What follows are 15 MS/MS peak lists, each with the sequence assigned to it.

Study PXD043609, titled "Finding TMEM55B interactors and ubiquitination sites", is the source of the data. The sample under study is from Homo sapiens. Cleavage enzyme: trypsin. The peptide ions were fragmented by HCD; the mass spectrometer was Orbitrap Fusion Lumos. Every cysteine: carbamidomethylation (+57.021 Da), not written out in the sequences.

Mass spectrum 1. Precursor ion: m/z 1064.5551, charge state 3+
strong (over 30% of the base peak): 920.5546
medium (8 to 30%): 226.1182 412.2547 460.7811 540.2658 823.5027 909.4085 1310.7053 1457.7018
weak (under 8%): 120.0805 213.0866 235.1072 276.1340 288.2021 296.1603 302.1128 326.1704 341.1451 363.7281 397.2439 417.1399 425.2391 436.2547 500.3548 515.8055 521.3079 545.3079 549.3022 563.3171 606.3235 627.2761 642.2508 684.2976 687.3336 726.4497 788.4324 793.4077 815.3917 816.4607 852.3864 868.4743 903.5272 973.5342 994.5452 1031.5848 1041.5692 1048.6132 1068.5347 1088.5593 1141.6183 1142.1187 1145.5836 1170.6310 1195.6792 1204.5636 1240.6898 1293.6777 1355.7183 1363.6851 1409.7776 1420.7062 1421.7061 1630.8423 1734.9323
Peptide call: DWDPQPLGPPTPGVPDLVDFQPPPELVLR
Confidence in the match: 0.99
Formula: C149H223N35O43
Species: Homo sapiens
Explained peaks:
F immonium: 120.0805
DP internal: 213.0866
PQ internal: 226.1182
FQ internal: 276.1340
y2: 288.2021
PPT internal: 296.1603
b2: 302.1128
PDL internal: 326.1704
DPQ internal: 341.1451
y6^2: 363.7281
y7^2: 412.2547
b3: 417.1399
VPDL internal: 425.2391
PQPL internal: 436.2547
y8^2: 460.7811
y4: 500.3548
y9-18^2: 515.8055
PDLVD internal: 540.2658
PPTPGV internal: 549.3022
PLGPPT internal: 563.3171
b5: 642.2508
PDLVDF internal: 687.3336
y6: 726.4497
y7: 823.5027
b7: 852.3864
y8-17: 903.5272
b8: 909.4085
y8: 920.5546
y18^2: 994.5452
y9-17: 1031.5848
y9: 1048.6132
y21^2: 1142.1187
y22^2: 1170.6310
y10: 1195.6792
b11: 1204.5636
y11-17: 1293.6777
y11: 1310.7053
y12: 1409.7776
b14: 1457.7018
y15: 1734.9323

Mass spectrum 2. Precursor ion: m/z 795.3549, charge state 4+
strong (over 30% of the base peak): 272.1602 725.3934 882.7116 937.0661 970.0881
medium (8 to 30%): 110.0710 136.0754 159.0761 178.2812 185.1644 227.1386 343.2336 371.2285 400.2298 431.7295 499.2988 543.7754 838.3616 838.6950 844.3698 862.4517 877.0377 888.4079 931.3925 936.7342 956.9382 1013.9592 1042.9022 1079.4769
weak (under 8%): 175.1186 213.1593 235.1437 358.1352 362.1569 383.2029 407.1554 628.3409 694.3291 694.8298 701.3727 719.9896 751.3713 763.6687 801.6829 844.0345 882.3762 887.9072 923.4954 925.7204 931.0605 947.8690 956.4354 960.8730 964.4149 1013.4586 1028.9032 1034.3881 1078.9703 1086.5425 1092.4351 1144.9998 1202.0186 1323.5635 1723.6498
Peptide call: TGLVYDQNMMNHCNLWDSHHPEVPQR
Confidence in the match: 0.99
Formula: C135H200N42O42S3
Species: Homo sapiens
Explained peaks:
H immonium: 110.0710
Y immonium: 136.0754
b2: 159.0761
y1: 175.1186
LV-28 internal: 185.1644
LV internal: 213.1593
b3: 272.1602
a4: 343.2336
DQN internal: 358.1352
SHH internal: 362.1569
b4: 371.2285
y3-17: 383.2029
y3: 400.2298
YDQ internal: 407.1554
y7^2: 431.7295
y4: 499.2988
y9^2: 543.7754
y5: 628.3409
y11^2: 694.3291
y11^2 13C: 694.8298
y6: 725.3934
y20^3: 844.0345
y20^3 13C: 844.3698
y7: 862.4517
y21^3: 882.3762
y14^2: 887.9072
y14^2 13C: 888.4079
y22^3: 936.7342
y15^2: 956.4354
y15^2 13C: 956.9382
y16^2: 1013.4586
y17^2: 1078.9703
y9: 1086.5425

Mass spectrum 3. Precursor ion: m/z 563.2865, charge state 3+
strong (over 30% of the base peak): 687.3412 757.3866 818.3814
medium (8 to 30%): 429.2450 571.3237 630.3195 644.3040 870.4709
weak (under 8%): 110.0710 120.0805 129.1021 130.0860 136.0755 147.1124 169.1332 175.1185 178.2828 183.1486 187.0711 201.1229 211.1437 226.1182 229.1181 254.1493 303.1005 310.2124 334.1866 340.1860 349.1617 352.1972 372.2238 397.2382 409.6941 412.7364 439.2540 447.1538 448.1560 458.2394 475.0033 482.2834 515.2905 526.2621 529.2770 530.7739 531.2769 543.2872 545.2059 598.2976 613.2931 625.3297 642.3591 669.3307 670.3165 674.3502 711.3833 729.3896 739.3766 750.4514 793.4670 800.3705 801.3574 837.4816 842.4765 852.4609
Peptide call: LPVGGFADLMGSNGPQK
Confidence in the match: 0.99
Formula: C74H118N20O23S
Species: Homo sapiens
Explained peaks:
F immonium: 120.0805
y1-18: 129.1021
y1-17: 130.0860
y1: 147.1124
a2: 183.1486
AD internal: 187.0711
DL-28 internal: 201.1229
b2: 211.1437
PQ internal: 226.1182
DL internal: 229.1181
PVG internal: 254.1493
b3: 310.2124
y3: 372.2238
y8^2: 409.6941
y4: 429.2450
PVGGF internal: 458.2394
y5-17: 526.2621
PVGGFA internal: 529.2770
y5: 543.2872
b6: 571.3237
y6-17: 613.2931
y6: 630.3195
b7: 642.3591
y7-18: 669.3307
y7-17: 670.3165
y7: 687.3412
a8: 729.3896
b8-18: 739.3766
b8: 757.3866
y8-18: 800.3705
y8-17: 801.3574
y8: 818.3814
a9: 842.4765
b9-18: 852.4609
b9: 870.4709

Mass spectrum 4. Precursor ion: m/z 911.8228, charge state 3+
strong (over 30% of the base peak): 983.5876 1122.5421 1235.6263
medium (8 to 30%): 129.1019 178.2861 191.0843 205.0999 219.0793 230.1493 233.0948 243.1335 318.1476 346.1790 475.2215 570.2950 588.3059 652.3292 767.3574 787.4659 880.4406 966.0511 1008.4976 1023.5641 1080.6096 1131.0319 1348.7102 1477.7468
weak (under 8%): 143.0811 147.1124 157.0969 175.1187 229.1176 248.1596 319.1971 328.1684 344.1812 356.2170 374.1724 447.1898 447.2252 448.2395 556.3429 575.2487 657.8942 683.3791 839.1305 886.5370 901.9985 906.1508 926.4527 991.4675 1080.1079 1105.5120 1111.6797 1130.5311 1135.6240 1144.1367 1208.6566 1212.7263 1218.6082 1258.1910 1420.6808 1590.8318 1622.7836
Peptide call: SMVEQLDKFLNDTTKPVGLLLSER
Confidence in the match: 0.99
Formula: C120H201N31O39S
Species: Homo sapiens
Explained peaks:
y1: 175.1187
a2: 191.0843
b2: 219.0793
b3: 318.1476
b4: 447.1898
y10^2: 556.3429
b5: 575.2487
y7: 787.4659
y22^3: 839.1305
y8: 886.5370
y16^2: 901.9985
p-17^3: 906.1508
y17^2: 966.0511
y9: 983.5876
y18^2: 1023.5641
y19^2: 1080.1079
y19^2 13C: 1080.6096
y10: 1111.6797
y20-17^2: 1135.6240
y20^2: 1144.1367
y21^2: 1208.6566
y11: 1212.7263
y22^2: 1258.1910
b12: 1420.6808
b14: 1622.7836

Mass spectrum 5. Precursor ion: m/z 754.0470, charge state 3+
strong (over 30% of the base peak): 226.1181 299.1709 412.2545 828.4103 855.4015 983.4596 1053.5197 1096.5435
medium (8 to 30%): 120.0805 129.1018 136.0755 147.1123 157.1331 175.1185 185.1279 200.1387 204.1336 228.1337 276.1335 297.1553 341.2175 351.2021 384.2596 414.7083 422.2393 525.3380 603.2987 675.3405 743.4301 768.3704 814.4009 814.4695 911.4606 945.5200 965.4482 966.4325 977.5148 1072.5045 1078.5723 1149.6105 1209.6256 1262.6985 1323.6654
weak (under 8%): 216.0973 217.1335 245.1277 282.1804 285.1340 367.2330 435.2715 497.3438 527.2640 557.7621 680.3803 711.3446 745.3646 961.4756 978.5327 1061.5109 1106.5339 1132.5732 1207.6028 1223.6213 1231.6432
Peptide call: WAEGPAVSLPQAPQPQAGGWGR
Confidence in the match: 0.90
Formula: C102H150N30O29
Species: Homo sapiens
Explained peaks:
y1: 175.1185
y8^2: 414.7083
y10^2: 527.2640
y6: 603.2987
y13^2: 675.3405
b7: 711.3446
y8: 828.4103
b9: 911.4606
y10: 1053.5197
b12: 1207.6028

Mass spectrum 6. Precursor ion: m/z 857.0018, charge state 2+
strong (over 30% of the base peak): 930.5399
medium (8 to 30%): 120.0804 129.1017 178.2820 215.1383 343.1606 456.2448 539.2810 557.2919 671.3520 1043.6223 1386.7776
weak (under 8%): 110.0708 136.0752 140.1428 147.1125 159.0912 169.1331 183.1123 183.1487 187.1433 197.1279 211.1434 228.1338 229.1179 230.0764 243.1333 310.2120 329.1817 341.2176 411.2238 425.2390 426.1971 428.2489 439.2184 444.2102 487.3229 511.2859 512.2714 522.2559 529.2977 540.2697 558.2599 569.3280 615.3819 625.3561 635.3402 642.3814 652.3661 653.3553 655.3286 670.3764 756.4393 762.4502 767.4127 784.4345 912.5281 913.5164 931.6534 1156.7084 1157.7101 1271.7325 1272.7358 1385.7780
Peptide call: ITLNDLIPAFQNLLK
Confidence in the match: 0.99
Formula: C80H133N19O22
Species: Homo sapiens
Explained peaks:
F immonium: 120.0804
y1-18: 129.1017
y1: 147.1125
IP-28 internal: 183.1487
a2: 187.1433
b2-18: 197.1279
IP internal: 211.1434
b2: 215.1383
LN internal: 228.1338
DL internal: 229.1179
ND internal: 230.0764
b3-18: 310.2120
TLN internal: 329.1817
NLL internal: 341.2176
LND internal: 343.1606
b4-17: 425.2390
TLND internal: 444.2102
LNDL internal: 456.2448
y4: 487.3229
a5: 529.2977
b5-18: 539.2810
b5-17: 540.2697
b5: 557.2919
y5: 615.3819
a6: 642.3814
b6-18: 652.3661
b6-17: 653.3553
b6: 670.3764
PAFQNL internal: 671.3520
y6: 762.4502
y8-17: 913.5164
y8: 930.5399
y9: 1043.6223
y10: 1156.7084
y10 13C: 1157.7101
y11: 1271.7325
y11 13C: 1272.7358
y12: 1385.7780
y12 13C: 1386.7776

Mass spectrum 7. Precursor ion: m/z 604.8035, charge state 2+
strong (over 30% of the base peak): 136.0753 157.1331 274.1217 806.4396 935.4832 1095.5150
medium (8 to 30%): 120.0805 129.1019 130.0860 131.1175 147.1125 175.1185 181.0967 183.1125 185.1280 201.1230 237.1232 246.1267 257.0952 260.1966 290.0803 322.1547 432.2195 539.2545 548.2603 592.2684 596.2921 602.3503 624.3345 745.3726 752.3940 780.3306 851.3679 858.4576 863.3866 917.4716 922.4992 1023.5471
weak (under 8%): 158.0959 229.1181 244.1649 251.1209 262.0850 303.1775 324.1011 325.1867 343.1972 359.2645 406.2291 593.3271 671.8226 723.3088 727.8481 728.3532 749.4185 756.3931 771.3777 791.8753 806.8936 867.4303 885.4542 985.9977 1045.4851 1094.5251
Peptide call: LCEGFNEVLK
Confidence in the match: 0.99
Formula: C53H85N13O17S
Species: Homo sapiens
Explained peaks:
F immonium: 120.0805
y1-18: 129.1019
y1-17: 130.0860
y1: 147.1125
EV-28 internal: 201.1230
EV internal: 229.1181
a2: 246.1267
y2: 260.1966
CE-28 internal: 262.0850
b2: 274.1217
CE internal: 290.0803
y3: 359.2645
y9-18^2: 539.2545
y9^2: 548.2603
p-17^2: 596.2921
y5: 602.3503
y6: 749.4185
y7: 806.4396
y8-18: 917.4716
y8: 935.4832
y9: 1095.5150

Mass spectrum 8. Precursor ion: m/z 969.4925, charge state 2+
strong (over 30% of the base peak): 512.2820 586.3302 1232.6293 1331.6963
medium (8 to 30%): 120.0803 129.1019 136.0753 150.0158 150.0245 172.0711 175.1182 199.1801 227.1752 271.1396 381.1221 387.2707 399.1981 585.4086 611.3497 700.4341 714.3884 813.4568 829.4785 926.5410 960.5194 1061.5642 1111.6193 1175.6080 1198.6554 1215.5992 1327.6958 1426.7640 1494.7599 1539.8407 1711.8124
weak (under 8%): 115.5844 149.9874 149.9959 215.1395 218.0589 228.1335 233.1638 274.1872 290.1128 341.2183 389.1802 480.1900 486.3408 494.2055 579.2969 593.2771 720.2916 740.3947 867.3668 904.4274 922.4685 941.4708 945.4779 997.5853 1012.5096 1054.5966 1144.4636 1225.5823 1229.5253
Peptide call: LIGCYVGNTMEDVVLVR
Confidence in the match: 0.99
Formula: C84H140N22O26S2
Species: Homo sapiens
Explained peaks:
Y immonium: 136.0753
GN internal: 172.0711
y1: 175.1182
a2: 199.1801
GC internal: 218.0589
b2: 227.1752
VGN internal: 271.1396
y2: 274.1872
GCY internal: 381.1221
y3: 387.2707
GCYV internal: 480.1900
y4: 486.3408
IGCY internal: 494.2055
y10-18^2: 579.2969
y5: 585.4086
y6: 700.4341
y7: 829.4785
y8: 960.5194
y9: 1061.5642
y10: 1175.6080
y11-17: 1215.5992
y11: 1232.6293
y12: 1331.6963
y13: 1494.7599
y15: 1711.8124

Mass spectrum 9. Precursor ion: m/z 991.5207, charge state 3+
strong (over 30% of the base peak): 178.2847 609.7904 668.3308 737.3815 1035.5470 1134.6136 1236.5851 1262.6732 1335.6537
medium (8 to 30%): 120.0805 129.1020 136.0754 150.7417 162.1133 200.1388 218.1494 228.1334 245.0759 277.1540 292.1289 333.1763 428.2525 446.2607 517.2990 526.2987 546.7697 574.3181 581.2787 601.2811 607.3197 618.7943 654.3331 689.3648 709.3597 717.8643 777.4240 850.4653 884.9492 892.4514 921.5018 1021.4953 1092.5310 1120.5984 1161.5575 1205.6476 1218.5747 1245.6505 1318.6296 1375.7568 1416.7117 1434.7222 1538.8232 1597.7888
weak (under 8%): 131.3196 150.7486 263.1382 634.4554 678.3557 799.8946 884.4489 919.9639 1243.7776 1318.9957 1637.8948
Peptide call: ELNHLAVDEASGVVYLGAVNALYQLDAK
Confidence in the match: 0.98
Formula: C133H210N34O43
Species: Homo sapiens
Explained peaks:
y1-18: 129.1020
Y immonium: 136.0754
y2-18: 200.1388
y2: 218.1494
LN internal: 228.1334
DE internal: 245.0759
VY internal: 263.1382
YL internal: 277.1540
YQ internal: 292.1289
y3: 333.1763
y4-18: 428.2525
y4: 446.2607
b10^2: 546.7697
y5: 574.3181
b11-18^2: 581.2787
b5: 607.3197
b12-18^2: 609.7904
b12^2: 618.7943
b13^2: 668.3308
b6: 678.3557
b14^2: 717.8643
y6: 737.3815
b7: 777.4240
y7: 850.4653
b17^2: 884.4489
b17^2 13C: 884.9492
b8: 892.4514
b18^2: 919.9639
y8: 921.5018
b9: 1021.4953
y9: 1035.5470
b10: 1092.5310
y10: 1134.6136
b11-18: 1161.5575
y11: 1205.6476
b12-18: 1218.5747
b12: 1236.5851
y12-17: 1245.6505
y12: 1262.6732
b13-17: 1318.6296
b13: 1335.6537
y13: 1375.7568
b14-18: 1416.7117
b14: 1434.7222
y14: 1538.8232
b15: 1597.7888
y15: 1637.8948

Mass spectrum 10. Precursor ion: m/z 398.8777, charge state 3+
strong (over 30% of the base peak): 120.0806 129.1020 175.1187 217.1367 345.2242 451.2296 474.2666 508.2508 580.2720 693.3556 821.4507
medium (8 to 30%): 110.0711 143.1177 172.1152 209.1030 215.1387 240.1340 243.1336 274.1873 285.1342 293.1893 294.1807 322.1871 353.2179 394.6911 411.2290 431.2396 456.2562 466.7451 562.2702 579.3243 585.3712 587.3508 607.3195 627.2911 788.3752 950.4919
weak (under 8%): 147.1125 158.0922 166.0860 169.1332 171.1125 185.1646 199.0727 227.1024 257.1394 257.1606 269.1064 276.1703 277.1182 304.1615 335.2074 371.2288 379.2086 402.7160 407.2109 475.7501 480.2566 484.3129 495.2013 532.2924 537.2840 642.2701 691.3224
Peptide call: MLEKLEFER
Confidence in the match: 0.99
Formula: C53H87N13O16S
Species: Homo sapiens
Explained peaks:
F immonium: 120.0806
y1-17: 158.0922
y1: 175.1187
a2: 217.1367
y2: 304.1615
LEK-18 internal: 353.2179
LEK internal: 371.2288
y6-17^2: 402.7160
y6^2: 411.2290
y3: 451.2296
y7-18^2: 466.7451
y7^2: 475.7501
LEKL internal: 484.3129
y8^2: 532.2924
y4: 580.2720
y5: 693.3556
y6: 821.4507
y7: 950.4919

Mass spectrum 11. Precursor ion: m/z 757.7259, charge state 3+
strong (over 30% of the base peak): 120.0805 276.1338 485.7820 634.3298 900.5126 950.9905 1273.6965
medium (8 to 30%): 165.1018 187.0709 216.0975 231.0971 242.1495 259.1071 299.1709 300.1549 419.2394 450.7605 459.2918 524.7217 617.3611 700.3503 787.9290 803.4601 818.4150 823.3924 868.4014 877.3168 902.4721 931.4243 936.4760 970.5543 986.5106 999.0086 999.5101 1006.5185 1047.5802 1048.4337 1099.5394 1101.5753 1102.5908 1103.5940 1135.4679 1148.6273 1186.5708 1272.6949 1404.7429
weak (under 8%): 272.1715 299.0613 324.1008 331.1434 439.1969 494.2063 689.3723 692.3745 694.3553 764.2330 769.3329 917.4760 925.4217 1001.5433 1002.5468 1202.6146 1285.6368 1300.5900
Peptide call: DALAPPQANGGPPDPGFLRPQR
Confidence in the match: 0.90
Formula: C100H155N31O30
Species: Homo sapiens
Explained peaks:
F immonium: 120.0805
b2: 187.0709
b3: 300.1549
y8^2: 485.7820
y17^2: 902.4721
b19^2: 936.4760
y18^2: 950.9905
y8: 970.5543
y19^2: 986.5106

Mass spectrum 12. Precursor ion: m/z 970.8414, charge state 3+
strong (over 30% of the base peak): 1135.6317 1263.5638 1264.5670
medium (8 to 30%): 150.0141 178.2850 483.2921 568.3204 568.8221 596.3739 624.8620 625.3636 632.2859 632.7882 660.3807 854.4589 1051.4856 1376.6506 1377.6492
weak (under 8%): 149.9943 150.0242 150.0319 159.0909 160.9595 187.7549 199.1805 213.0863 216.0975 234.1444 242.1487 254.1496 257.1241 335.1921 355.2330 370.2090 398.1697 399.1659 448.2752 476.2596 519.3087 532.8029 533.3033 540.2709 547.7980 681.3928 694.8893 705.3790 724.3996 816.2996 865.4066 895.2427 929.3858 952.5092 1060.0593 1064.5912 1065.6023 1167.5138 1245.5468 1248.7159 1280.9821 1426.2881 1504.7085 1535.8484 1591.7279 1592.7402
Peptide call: ILQQIEEPLALASGALPDWCEQLTSK
Confidence in the match: 0.90
Formula: C129H208N32O42S
Species: Homo sapiens
Explained peaks:
W immonium: 159.0909
a2: 199.1805
PD internal: 213.0863
ASG internal: 216.0975
y2: 234.1444
LQ internal: 242.1487
QQ internal: 257.1241
y3: 335.1921
b3: 355.2330
LQQ internal: 370.2090
PDW internal: 399.1659
y4: 448.2752
b4: 483.2921
b5: 596.3739
y10^2: 632.2859
y10^2 13C: 632.7882
y6: 705.3790
PDWCEQ internal: 816.2996
b7: 854.4589
y7: 865.4066
y8: 1051.4856
b9: 1064.5912
b9 13C: 1065.6023
b10: 1135.6317
y10-18: 1245.5468
b11: 1248.7159
y10: 1263.5638
y10 13C: 1264.5670
y11: 1376.6506
y11 13C: 1377.6492
y13: 1504.7085
y14: 1591.7279
y14 13C: 1592.7402

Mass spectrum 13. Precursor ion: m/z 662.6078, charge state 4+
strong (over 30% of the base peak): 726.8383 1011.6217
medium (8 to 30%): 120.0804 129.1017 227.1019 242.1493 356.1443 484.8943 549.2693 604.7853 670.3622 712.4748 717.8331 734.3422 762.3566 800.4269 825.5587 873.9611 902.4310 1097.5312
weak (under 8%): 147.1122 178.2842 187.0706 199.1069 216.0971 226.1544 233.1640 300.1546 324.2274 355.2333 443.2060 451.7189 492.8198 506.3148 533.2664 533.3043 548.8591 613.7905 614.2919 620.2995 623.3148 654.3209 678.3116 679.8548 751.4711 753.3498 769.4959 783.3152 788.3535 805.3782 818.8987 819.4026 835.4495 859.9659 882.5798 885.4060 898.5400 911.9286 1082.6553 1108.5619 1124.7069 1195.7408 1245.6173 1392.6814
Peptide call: FLKPLLIGELAPEEPSQDHGKNSK
Confidence in the match: 0.99
Formula: C119H191N31O37
Species: Homo sapiens
Explained peaks:
F immonium: 120.0804
y1-18: 129.1017
y1: 147.1122
GE internal: 187.0706
PE-28 internal: 199.1069
SQ internal: 216.0971
KP internal: 226.1544
PE internal: 227.1019
a2: 233.1640
IGE internal: 300.1546
PLL internal: 324.2274
PEE internal: 356.1443
y13^3: 484.8943
b9^2: 506.3148
y5: 533.3043
y10^2: 549.2693
y11-18^2: 604.7853
y11^2: 613.7905
y11^2 13C: 614.2919
y6: 670.3622
y12^2: 678.3116
b6: 712.4748
y13-18^2: 717.8331
y13^2: 726.8383
y14-18^2: 753.3498
y14^2: 762.3566
y15^2: 818.8987
y15^2 13C: 819.4026
b7: 825.5587
b8: 882.5798
y17^2: 911.9286
b9: 1011.6217
y10: 1097.5312
b10: 1124.7069
b11: 1195.7408

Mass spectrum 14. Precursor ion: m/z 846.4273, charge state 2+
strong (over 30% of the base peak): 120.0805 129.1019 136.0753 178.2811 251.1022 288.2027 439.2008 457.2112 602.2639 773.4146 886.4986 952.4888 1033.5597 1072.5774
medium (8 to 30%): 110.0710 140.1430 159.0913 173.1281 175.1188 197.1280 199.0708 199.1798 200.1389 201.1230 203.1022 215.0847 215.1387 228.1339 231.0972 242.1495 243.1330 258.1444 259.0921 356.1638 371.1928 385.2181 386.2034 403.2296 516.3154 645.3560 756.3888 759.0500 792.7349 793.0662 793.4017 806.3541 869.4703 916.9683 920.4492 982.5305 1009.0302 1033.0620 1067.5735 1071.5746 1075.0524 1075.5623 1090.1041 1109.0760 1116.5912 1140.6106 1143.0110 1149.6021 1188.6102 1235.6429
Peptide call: [-17.0265]-QLMTYWLQELQQK
Confidence in the match: 0.99
Formula: C78H118N18O22S
Species: Homo sapiens
Explained peaks:
y1-18: 129.1019
Y immonium: 136.0753
W immonium: 159.0913
a2: 197.1280
y2-17: 258.1444
b3: 356.1638
LQE internal: 371.1928
y3-18: 385.2181
y3-17: 386.2034
y3: 403.2296
b4-18: 439.2008
b4: 457.2112
y4: 516.3154
b5-18: 602.2639
y5: 645.3560
y6-17: 756.3888
y6: 773.4146
b6: 806.3541
y7-17: 869.4703
y7: 886.4986
y8: 1072.5774
y9: 1235.6429

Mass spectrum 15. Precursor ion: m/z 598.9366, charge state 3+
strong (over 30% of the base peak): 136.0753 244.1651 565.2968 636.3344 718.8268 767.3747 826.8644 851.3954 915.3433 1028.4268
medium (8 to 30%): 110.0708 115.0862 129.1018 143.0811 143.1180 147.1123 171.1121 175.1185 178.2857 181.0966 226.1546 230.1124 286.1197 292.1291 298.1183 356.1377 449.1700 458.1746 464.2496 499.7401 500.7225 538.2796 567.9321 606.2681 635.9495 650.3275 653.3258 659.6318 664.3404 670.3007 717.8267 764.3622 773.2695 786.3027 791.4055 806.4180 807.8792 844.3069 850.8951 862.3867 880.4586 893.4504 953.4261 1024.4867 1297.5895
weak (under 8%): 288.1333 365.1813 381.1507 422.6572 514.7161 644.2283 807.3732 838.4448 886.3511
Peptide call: AASMHCQELMATGYPK
Confidence in the match: 0.99
Formula: C75H119N21O24S3
Species: Homo sapiens
Explained peaks:
H immonium: 110.0708
a2: 115.0862
y1-18: 129.1018
Y immonium: 136.0753
b2: 143.0811
y1: 147.1123
y2-18: 226.1546
b3: 230.1124
y2: 244.1651
SMH internal: 356.1377
b8-18^2: 449.1700
b8^2: 458.1746
y4: 464.2496
b9^2: 514.7161
y5: 565.2968
y6: 636.3344
y12^2: 717.8267
y7: 767.3747
b7: 786.3027
y14^2: 826.8644
y15^2: 862.3867
y8: 880.4586
b8: 915.3433
b9: 1028.4268
y11: 1297.5895